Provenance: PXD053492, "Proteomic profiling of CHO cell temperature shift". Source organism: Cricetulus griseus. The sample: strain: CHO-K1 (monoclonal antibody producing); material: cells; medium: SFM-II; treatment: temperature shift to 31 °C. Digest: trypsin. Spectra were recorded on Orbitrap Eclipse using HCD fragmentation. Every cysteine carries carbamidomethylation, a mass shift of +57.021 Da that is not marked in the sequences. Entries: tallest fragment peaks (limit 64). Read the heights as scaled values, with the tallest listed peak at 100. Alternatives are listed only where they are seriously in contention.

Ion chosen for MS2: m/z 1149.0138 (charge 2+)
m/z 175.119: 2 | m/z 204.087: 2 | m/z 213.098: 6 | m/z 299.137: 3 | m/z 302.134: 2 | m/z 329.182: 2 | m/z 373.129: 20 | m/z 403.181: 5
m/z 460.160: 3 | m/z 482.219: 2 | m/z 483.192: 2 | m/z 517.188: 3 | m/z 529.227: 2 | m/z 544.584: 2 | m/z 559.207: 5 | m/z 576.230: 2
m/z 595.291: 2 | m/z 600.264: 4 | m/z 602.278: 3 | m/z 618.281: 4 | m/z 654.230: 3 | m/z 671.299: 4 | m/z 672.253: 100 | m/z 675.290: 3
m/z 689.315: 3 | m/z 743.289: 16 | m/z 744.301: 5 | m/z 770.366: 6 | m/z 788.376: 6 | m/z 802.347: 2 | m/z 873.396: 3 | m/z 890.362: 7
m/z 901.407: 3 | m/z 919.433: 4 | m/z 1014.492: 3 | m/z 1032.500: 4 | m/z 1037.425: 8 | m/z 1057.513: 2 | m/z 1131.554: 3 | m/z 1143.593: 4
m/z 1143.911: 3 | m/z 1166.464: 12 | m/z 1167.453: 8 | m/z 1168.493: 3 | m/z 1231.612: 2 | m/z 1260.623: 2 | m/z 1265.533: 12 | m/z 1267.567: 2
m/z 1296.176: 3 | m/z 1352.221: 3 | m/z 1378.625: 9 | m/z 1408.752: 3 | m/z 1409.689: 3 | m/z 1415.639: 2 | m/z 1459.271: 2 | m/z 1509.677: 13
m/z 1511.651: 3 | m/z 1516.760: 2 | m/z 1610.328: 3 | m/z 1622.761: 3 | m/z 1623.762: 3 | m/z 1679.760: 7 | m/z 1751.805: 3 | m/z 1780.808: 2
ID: VSDTGSAGLMLVEFFAP[Oxidation]WCGH [probable]
Mods: oxidation on P17
Chemical formula: C103H149N25O31S2
Calculated monoisotopic mass: 2296.0293 Da
Precursor mass error: -7.1 ppm
Share of listed intensity explained: 75%
Neutral mass: 2296.013 Da
Cleavage: one end was not made by the enzyme
Residues whose order the peaks leave open: V1-D3, G5-A7, G20-H21
Peak annotations:
m/z 175.119: 2 (?) | m/z 204.087: 2 (?) | m/z 213.098: 6 (y2+) | m/z 299.137: 3 (?) | m/z 302.134: 2 (b3+) | m/z 329.182: 2 (SAGL internal) | m/z 373.129: 20 (y3+) | m/z 403.181: 5 (b4+)
m/z 460.160: 3 (P[Oxidation]WC internal) | m/z 482.219: 2 (?) | m/z 483.192: 2 (?) | m/z 517.188: 3 (P[Oxidation]WCG internal) | m/z 529.227: 2 (b6-H2O+) | m/z 544.584: 2 (?) | m/z 559.207: 5 (y4+) | m/z 576.230: 2 (?)
m/z 595.291: 2 (?) | m/z 600.264: 4 (b7-H2O+) | m/z 602.278: 3 (?) | m/z 618.281: 4 (b7+) | m/z 654.230: 3 (?) | m/z 671.299: 4 (?) | m/z 672.253: 100 (y5+) | m/z 675.290: 3 (b8+)
m/z 689.315: 3 (?) | m/z 743.289: 16 (y6+) | m/z 744.301: 5 (?) | m/z 770.366: 6 (b9-H2O+) | m/z 788.376: 6 (b9+) | m/z 802.347: 2 (?) | m/z 873.396: 3 (?) | m/z 890.362: 7 (y7+)
m/z 901.407: 3 (b10-H2O+) | m/z 919.433: 4 (b10+) | m/z 1014.492: 3 (b11-H2O+) | m/z 1032.500: 4 (b11+) | m/z 1037.425: 8 (y8+) | m/z 1057.513: 2 (?) | m/z 1131.554: 3 (b12+) | m/z 1143.593: 4 (?)
m/z 1143.911: 3 (?) | m/z 1166.464: 12 (y9+) | m/z 1167.453: 8 (?) | m/z 1168.493: 3 (?) | m/z 1231.612: 2 (?) | m/z 1260.623: 2 (b13+) | m/z 1265.533: 12 (y10+) | m/z 1267.567: 2 (?)
m/z 1296.176: 3 (?) | m/z 1352.221: 3 (?) | m/z 1378.625: 9 (y11+) | m/z 1408.752: 3 (?) | m/z 1409.689: 3 (?) | m/z 1415.639: 2 (?) | m/z 1459.271: 2 (?) | m/z 1509.677: 13 (y12+)
m/z 1511.651: 3 (?) | m/z 1516.760: 2 (?) | m/z 1610.328: 3 (?) | m/z 1622.761: 3 (y13+) | m/z 1623.762: 3 (y13+ isotope) | m/z 1679.760: 7 (y14+) | m/z 1751.805: 3 (?) | m/z 1780.808: 2 (?)